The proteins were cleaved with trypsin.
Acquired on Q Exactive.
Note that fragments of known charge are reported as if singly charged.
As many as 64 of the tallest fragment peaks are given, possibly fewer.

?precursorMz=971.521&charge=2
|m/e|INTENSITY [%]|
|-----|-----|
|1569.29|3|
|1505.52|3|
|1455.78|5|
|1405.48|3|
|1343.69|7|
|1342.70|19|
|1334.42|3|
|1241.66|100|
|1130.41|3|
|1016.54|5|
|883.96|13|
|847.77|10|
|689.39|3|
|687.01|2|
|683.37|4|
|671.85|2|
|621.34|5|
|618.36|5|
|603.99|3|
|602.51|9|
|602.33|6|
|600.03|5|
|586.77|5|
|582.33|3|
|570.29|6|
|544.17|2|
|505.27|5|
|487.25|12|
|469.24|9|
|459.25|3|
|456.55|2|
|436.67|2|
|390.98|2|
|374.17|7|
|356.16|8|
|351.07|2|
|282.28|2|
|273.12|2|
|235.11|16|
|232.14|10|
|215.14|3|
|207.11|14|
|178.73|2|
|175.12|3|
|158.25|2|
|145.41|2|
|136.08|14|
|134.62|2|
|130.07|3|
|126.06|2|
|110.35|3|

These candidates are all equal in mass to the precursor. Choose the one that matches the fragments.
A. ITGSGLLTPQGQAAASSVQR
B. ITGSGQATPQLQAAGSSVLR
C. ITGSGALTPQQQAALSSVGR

It's C: ITGSGALTPQQQAALSSVGR.

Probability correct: 99%
Annotation: y1 +R = 175.12; y2 +G = 232.14; y5 +SSV = 505.27; y6 +L = 618.36; y7 +A = 689.39; y10 +QQA = 1016.54; y12 +PQ = 1241.66; y12²⁺ = 621.34; y13 +T = 1342.70; y13²⁺ = 671.85; y14 +L = 1455.78; b2 +IT = 215.14; b6 = 487.25; b6-H2O = 469.24; b7-H2O = 582.33; b8-H2O = 683.37; int GSGA = 273.12